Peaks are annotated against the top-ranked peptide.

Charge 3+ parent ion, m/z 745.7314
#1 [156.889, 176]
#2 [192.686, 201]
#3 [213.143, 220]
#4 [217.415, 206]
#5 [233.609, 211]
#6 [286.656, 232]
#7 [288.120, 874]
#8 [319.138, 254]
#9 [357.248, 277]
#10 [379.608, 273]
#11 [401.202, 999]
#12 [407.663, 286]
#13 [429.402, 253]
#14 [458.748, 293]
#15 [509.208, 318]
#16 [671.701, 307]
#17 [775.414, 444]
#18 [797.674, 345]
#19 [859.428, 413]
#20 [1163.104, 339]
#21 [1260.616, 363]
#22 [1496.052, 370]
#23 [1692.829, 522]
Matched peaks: 775.414 -> y7+, 1260.616 -> y11+, 288.120 -> b3+, 401.202 -> b4+
Likeliest peptide: SAELIAVYKDEQIIDLESAK
Certainty: 60%
Other possibilities: nothing close
Observed mass: 2234.172 Da

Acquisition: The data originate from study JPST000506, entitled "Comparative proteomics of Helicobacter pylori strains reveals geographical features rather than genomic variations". Sample conditions: organism: Helicobacter pylori. The protease used was trypsin.